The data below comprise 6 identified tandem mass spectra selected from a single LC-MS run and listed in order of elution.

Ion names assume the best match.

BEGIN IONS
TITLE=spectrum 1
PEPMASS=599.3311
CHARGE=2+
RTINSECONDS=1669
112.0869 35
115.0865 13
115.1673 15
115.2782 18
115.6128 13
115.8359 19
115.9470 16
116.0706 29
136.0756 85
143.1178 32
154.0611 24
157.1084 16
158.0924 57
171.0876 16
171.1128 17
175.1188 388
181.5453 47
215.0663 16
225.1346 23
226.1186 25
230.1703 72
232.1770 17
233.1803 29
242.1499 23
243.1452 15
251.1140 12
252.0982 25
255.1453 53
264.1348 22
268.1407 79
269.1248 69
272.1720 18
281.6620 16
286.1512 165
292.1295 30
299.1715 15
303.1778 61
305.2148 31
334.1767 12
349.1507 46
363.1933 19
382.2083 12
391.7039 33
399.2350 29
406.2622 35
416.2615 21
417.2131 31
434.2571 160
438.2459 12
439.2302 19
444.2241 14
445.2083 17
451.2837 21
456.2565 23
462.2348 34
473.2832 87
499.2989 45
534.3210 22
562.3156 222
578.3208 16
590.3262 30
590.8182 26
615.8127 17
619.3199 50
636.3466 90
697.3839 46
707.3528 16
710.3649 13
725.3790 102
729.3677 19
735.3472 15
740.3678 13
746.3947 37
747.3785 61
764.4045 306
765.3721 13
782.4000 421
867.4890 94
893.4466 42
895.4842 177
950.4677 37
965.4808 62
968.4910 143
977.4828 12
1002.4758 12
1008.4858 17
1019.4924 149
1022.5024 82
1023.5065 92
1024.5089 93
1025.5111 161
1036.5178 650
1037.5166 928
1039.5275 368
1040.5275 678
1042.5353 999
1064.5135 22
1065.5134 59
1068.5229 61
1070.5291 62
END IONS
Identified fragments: 175.12 -> y1 +R, 303.18 -> y2 +Q, 416.26 -> y3 +I, 473.28 -> y4 +G, 636.35 -> y5 +Y, 764.40 -> y6 +Q, 434.26 -> b1 +[TMTpro]-E, 562.32 -> b2 +Q, 725.38 -> b3 +Y, 782.40 -> b4 +G, 895.48 -> b5 +I, 157.11 -> y1-H2O, 158.09 -> y1-NH3, 286.15 -> y2-NH3, 399.24 -> y3-NH3, 456.26 -> y4-NH3, 619.32 -> y5-NH3, 747.38 -> y6-NH3, 765.37 -> b4-NH3, 406.26 -> a1, 534.32 -> a2, 697.38 -> a3, 867.49 -> a5, 590.33 -> precursor-H2O²⁺, 590.82 -> precursor-NH3²⁺, 299.17 -> internal GIQ, 334.18 -> internal YGI, 349.15 -> internal QYG, 462.23 -> internal QYGI, 112.09 -> imm R-NH3, 136.08 -> imm Y, 305.21 -> intact tag
Call: [TMTpro]-EQYGIQR (99%)
Modifications: a TMTpro tag on the N-terminus
Intensity explained: 33%
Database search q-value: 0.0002
Precursor neutral mass: 1196.648 Da

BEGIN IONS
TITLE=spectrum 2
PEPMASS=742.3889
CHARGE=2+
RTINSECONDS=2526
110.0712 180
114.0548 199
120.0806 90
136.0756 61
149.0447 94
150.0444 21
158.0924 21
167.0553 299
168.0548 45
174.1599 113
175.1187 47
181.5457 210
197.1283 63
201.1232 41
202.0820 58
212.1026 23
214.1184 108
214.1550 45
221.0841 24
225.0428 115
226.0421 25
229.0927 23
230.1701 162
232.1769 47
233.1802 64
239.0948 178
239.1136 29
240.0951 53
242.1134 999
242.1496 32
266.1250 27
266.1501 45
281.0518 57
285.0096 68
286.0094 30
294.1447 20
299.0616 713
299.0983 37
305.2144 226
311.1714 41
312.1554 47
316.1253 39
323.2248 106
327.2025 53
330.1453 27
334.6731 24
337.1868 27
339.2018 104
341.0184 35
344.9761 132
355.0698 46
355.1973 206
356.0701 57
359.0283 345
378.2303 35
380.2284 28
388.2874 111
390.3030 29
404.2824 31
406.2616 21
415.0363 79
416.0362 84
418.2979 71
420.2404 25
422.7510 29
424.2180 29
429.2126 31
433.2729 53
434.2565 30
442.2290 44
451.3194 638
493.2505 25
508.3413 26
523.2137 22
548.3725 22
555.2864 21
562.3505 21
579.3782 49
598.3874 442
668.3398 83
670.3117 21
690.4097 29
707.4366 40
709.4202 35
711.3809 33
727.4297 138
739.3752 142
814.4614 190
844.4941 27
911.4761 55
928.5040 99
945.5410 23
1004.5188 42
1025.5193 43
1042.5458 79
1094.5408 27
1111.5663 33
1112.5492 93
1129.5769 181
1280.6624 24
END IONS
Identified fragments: 451.32 -> y1 +K[TMTpro], 598.39 -> y2 +F, 727.43 -> y3 +E, 814.46 -> y4 +S, 928.50 -> y5 +N, 1042.55 -> y6 +N, 1129.58 -> y7 +S, 114.05 -> b1 +[Acetyl]-A, 242.11 -> b2 +Q, 355.20 -> b3 +I, 442.23 -> b4 +S, 670.31 -> b6 +NN, 709.42 -> y3-H2O, 911.48 -> y5-NH3, 1025.52 -> y6-NH3, 1111.57 -> y7-H2O, 1112.55 -> y7-NH3, 337.19 -> b3-H2O, 424.22 -> b4-H2O, 214.12 -> a2, 327.20 -> a3, 201.12 -> internal IS, 202.08 -> internal SN, 214.16 -> internal QI-CO, 229.09 -> internal NN, 242.15 -> internal QI, 316.13 -> internal SNN, 120.08 -> imm F, 305.21 -> intact tag
Call: [Acetyl]-AQISNNSEFK[TMTpro] (99%)
Modifications: acetylation on the N-terminus and a TMTpro tag on K10
Intensity explained: 45%
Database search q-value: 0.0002
Protein match: Phosphatidylinositol 4-phosphate 3-kinase C2 domain-containing subunit alpha (Pik3c2a, Q61194)
Residues: 2-11
Precursor neutral mass: 1482.763 Da

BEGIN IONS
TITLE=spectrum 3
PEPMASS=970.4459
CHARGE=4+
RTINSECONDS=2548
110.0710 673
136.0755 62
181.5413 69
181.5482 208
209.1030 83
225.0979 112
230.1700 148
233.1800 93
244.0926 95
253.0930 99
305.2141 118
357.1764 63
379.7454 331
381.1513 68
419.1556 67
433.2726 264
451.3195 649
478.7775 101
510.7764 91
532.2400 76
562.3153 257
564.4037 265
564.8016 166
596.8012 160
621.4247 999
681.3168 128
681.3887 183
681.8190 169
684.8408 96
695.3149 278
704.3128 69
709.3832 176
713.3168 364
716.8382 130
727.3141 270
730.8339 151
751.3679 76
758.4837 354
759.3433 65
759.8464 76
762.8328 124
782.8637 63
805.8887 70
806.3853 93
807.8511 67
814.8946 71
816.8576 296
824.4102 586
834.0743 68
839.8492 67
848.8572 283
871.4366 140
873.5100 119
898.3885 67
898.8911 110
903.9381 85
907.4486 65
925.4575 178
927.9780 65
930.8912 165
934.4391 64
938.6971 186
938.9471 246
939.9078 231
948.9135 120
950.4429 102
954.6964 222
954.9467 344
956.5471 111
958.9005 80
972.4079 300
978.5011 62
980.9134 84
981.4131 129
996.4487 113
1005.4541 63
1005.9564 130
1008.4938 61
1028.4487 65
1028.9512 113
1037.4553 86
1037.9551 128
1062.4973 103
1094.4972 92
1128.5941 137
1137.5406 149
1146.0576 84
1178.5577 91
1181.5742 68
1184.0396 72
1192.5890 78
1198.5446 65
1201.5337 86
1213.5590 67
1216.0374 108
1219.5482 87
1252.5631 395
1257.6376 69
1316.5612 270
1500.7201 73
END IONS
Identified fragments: 451.32 -> y1 +K[TMTpro], 564.40 -> y2 +L, 621.42 -> y3 +G, 758.48 -> y4 +H, 379.75 -> y4²⁺, 873.51 -> y5 +D, 510.78 -> y6²⁺ +M[Oxidation], 1192.59 -> y8 +GD, 596.80 -> y8²⁺, 782.86 -> y11²⁺ +DQE, 433.27 -> b1 +[TMTpro]-Q, 562.32 -> b2 +E, 709.38 -> b3 +F, 824.41 -> b4 +D, 925.46 -> b5 +T, 1201.53 -> b7 +M[Oxidation]E, 1316.56 -> b8 +D, 727.31 -> b9²⁺ +H, 762.83 -> b10²⁺ +A, 848.86 -> b12²⁺ +GD, 980.91 -> b14²⁺ +YT, 1037.46 -> b15²⁺ +L, 956.55 -> y6-CH4SO, 478.78 -> y6-CH4SO²⁺, 1128.59 -> y8-CH4SO, 564.80 -> y8-CH4SO²⁺, 1257.64 -> y9-CH4SO, 716.84 -> y10-NH3²⁺, 1500.72 -> y11-CH4SO, 907.45 -> b5-H2O, 1008.49 -> b6-CH4SO, 1137.54 -> b7-CH4SO, 1252.56 -> b8-CH4SO, 839.85 -> b12-H2O²⁺, 972.41 -> b14-NH3²⁺, 1028.45 -> b15-H2O²⁺, 681.39 -> a3, 209.10 -> internal HA, 225.10 -> internal DH-CO, 244.09 -> internal QD, 253.09 -> internal DH, 357.18 -> internal LQD, 381.15 -> internal DHAG, 110.07 -> imm H, 136.08 -> imm Y, 305.21 -> intact tag, 981.41 -> b14²⁺ isotope, 1028.95 -> b15-H2O²⁺ isotope, 1037.96 -> b15²⁺ isotope
Call: [TMTpro]-QEFDTM[Oxidation]EDHAGDYTLLQDQEGDM[Oxidation]DHGLK[TMTpro] (99%)
Modifications: a TMTpro tag on the N-terminus, oxidation on M6, oxidation on M23 and a TMTpro tag on K28
Intensity explained: 61%
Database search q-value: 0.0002
Protein match: Microtubule-associated protein tau (Mapt, P10637)
Residues: 6-33
Precursor neutral mass: 3877.754 Da

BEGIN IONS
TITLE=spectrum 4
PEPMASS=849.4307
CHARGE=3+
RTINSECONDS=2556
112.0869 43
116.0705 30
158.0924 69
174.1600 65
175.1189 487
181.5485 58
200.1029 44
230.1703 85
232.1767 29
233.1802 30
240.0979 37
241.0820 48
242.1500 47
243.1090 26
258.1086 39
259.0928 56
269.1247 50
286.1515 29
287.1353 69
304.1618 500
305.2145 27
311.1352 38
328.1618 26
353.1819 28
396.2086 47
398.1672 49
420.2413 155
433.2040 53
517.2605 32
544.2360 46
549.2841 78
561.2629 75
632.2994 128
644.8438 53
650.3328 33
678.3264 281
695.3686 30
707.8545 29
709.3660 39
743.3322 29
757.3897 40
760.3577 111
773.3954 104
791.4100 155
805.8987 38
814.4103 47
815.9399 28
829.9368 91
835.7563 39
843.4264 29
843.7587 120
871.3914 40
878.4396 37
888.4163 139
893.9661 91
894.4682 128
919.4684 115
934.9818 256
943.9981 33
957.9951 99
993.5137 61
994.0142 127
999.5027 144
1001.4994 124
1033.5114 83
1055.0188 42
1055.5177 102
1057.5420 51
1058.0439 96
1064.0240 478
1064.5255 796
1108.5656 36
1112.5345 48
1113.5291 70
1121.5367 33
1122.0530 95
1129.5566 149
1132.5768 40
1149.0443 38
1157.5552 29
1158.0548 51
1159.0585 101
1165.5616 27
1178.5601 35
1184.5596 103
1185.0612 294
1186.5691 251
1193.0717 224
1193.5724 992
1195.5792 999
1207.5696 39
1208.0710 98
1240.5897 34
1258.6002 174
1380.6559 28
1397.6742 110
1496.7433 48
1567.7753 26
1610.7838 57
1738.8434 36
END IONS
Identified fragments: 175.12 -> y1 +R, 304.16 -> y2 +E, 433.20 -> y3 +E, 561.26 -> y4 +Q, 632.30 -> y5 +A, 760.36 -> y6 +Q, 888.42 -> y7 +Q, 1001.50 -> y8 +L, 1129.56 -> y9 +Q, 1258.60 -> y10 +E, 707.85 -> y11²⁺ +R, 757.39 -> y12²⁺ +V, 814.41 -> y13²⁺ +N, 878.44 -> y14²⁺ +Q, 934.98 -> y15²⁺ +L, 999.50 -> y16²⁺ +E, 1064.02 -> y17²⁺ +E, 420.24 -> b1 +[TMTpro]-D, 549.28 -> b2 +E, 678.33 -> b3 +E, 791.41 -> b4 +L, 919.47 -> b5 +Q, 1033.51 -> b6 +N, 1132.58 -> b7 +V, 644.84 -> b8²⁺ +R, 709.37 -> b9²⁺ +E, 773.40 -> b10²⁺ +Q, 829.94 -> b11²⁺ +L, 893.97 -> b12²⁺ +Q, 958.00 -> b13²⁺ +Q, 993.51 -> b14²⁺ +A, 1057.54 -> b15²⁺ +Q, 158.09 -> y1-NH3, 286.15 -> y2-H2O, 287.14 -> y2-NH3, 544.24 -> y4-NH3, 743.33 -> y6-NH3, 871.39 -> y7-NH3, 1112.53 -> y9-NH3, 1240.59 -> y10-H2O, 1397.67 -> y11-NH3, 1496.74 -> y12-NH3, 1610.78 -> y13-NH3, 805.90 -> y13-NH3²⁺, 1738.84 -> y14-NH3, 1055.02 -> y17-H2O²⁺, 1055.52 -> y17-NH3²⁺, 650.33 -> a3, 843.43 -> precursor-H2O³⁺, 843.76 -> precursor-NH3³⁺, 200.10 -> internal QA, 240.10 -> internal EQ-H2O, 241.08 -> internal EE-H2O, 242.15 -> internal LQ, 243.11 -> internal QN, 258.11 -> internal EQ, 259.09 -> internal EE, 328.16 -> internal QQA, 112.09 -> imm R-NH3, 305.21 -> intact tag, 894.47 -> b12²⁺ isotope, 994.01 -> b14²⁺ isotope, 1058.04 -> b15²⁺ isotope, 1064.53 -> y17²⁺ isotope
Call: [TMTpro]-DEELQNVREQLQQAQEER (99%)
Modifications: a TMTpro tag on the N-terminus
Intensity explained: 62%
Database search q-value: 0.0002
Protein match: GRIP1-associated protein 1 (Gripap1, Q8VD04)
Residues: 527-544
Precursor neutral mass: 2545.270 Da

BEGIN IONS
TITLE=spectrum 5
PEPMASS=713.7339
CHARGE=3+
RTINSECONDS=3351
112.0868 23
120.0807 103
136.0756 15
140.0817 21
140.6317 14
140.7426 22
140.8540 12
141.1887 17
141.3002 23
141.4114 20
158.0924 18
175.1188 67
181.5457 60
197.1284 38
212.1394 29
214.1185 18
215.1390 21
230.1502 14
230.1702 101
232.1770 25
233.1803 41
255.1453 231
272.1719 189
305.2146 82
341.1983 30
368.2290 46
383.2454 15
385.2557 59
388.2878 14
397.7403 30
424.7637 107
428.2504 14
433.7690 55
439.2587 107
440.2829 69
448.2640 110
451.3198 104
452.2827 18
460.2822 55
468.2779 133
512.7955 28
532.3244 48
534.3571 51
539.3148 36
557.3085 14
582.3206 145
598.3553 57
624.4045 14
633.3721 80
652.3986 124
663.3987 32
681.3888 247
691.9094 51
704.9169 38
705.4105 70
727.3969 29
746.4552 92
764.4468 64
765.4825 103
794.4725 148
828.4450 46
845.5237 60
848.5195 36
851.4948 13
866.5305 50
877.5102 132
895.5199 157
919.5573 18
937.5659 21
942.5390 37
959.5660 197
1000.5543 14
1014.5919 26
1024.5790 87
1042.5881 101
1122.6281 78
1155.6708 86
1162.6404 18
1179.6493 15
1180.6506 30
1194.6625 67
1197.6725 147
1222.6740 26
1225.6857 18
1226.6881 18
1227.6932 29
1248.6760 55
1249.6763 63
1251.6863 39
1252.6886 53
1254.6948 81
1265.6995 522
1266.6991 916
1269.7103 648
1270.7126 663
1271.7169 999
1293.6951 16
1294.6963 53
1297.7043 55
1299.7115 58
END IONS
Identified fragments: 451.32 -> y1 +K[TMTpro], 598.36 -> y2 +M[Oxidation], 727.40 -> y3 +E, 828.45 -> y4 +T, 452.28 -> b1 +[TMTpro]-F, 539.31 -> b2 +S, 652.40 -> b3 +L, 765.48 -> b4 +L, 866.53 -> b5 +T, 937.57 -> b6 +A, 534.36 -> y2-CH4SO, 663.40 -> y3-CH4SO, 764.45 -> y4-CH4SO, 848.52 -> b5-H2O, 919.56 -> b6-H2O, 1180.65 -> b9-H2O, 624.40 -> a3, 120.08 -> imm F, 305.21 -> intact tag
Call: [TMTpro]-FSLLTASSSITEM[Oxidation]K[TMTpro] (90%)
Modifications: a TMTpro tag on the N-terminus, oxidation on M13 and a TMTpro tag on K14
Intensity explained: 11%
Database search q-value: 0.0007
Protein match: Brefeldin A-inhibited guanine nucleotide-exchange protein 2 (Arfgef2, A2A5R2)
Residues: 958-971
Precursor neutral mass: 2138.180 Da
Likely interfering peptide: [TMTpro]-YNVITFLPR (2+, m/z 713.92): 175.12 -> y1, 272.17 -> y2, 385.26 -> y3, 532.32 -> y4, 582.32 -> b2, 633.37 -> y5, 681.39 -> b3, 746.46 -> y6, 794.47 -> b4, 845.52 -> y7, 895.52 -> b5, 959.57 -> y8, 1042.59 -> b6, 1155.67 -> b7

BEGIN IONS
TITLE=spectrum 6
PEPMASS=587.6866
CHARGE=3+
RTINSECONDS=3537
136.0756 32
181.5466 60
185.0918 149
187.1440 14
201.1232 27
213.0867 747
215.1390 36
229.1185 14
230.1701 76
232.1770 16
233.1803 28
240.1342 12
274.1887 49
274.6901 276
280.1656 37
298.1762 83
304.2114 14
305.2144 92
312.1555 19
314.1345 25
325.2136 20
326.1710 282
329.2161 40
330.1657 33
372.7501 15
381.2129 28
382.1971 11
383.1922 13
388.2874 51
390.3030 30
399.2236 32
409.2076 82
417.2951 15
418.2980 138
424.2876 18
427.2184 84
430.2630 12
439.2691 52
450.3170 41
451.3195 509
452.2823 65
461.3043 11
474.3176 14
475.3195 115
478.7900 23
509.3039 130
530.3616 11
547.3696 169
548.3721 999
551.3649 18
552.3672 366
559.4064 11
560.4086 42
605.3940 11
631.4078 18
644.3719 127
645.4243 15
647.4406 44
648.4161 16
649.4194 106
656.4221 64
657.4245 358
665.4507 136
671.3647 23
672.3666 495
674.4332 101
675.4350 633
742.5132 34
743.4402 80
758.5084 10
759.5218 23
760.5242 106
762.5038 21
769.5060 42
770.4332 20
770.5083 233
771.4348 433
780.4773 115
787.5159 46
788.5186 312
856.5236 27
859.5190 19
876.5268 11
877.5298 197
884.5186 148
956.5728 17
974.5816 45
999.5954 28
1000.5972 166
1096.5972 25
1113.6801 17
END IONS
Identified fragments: 451.32 -> y1 +K[TMTpro], 552.37 -> y2 +T, 665.45 -> y3 +I, 780.48 -> y4 +D, 877.53 -> y5 +P, 439.27 -> y5²⁺, 452.28 -> b1 +[TMTpro]-F, 509.30 -> b2 +G, 672.37 -> b3 +Y, 771.43 -> b4 +V, 884.52 -> b5 +L, 1096.60 -> b7 +PD, 647.44 -> y3-H2O, 859.52 -> y5-H2O, 430.26 -> y5-H2O²⁺, 424.29 -> a1, 644.37 -> a3, 743.44 -> a4, 856.52 -> a5, 312.16 -> internal DIT-H2O, 326.17 -> internal LPD, 330.17 -> internal DIT, 427.22 -> internal PDIT, 136.08 -> imm Y, 305.21 -> intact tag
Call: [TMTpro]-FGYVLPDITK[TMTpro] (99%)
Modifications: a TMTpro tag on the N-terminus and a TMTpro tag on K10
Intensity explained: 37%
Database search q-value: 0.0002
Protein match: Large ribosomal subunit protein uL15m (Mrpl15, Q9CPR5)
Residues: 239-248
Precursor neutral mass: 1760.038 Da

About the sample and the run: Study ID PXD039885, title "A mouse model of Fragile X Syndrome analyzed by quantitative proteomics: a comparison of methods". Biological source: Mus musculus. Experimental condition: material: cerebellum; tmt mix: wild type and Fmr1 knockout. The peptides result from digestion with trypsin. Tandem mass spectra were obtained on Orbitrap Eclipse by means of HCD fragmentation.